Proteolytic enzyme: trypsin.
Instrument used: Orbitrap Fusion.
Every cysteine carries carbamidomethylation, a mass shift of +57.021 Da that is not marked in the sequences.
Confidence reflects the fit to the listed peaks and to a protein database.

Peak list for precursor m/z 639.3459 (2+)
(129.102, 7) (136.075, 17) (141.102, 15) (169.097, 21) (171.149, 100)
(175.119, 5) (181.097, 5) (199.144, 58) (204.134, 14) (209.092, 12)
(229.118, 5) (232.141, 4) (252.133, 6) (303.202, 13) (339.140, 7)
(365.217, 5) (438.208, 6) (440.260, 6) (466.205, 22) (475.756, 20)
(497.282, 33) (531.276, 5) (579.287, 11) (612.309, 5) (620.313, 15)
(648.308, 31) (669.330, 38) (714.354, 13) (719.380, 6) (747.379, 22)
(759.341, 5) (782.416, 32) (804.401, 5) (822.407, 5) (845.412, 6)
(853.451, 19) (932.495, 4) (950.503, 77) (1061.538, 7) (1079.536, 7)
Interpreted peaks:
ion	m/z
y2 +GK	204.134
y3 +V	303.202
y4 +H	440.260
y5 +G	497.282
y6 +N[+0.9840]	612.309
y7 +G	669.330
y8 +L	782.416
y9 +A	853.451
y10 +P	950.503
y10²⁺	475.756
y11 +E	1079.536
b2 +VV	199.144
y1-H2O	129.102
y11-H2O	1061.538
y11-H2O²⁺	531.276
a2	171.149
PA-CO internal	141.102
PA internal	169.097
VE internal	229.118
Best hit: VVEPALGN[+0.9840]GHVGK
Confidence: 99%
Calculated monoisotopic mass: 1276.6776 Da | Matched intensity: 69% | Backbone bonds with an ion: 10 of 12 | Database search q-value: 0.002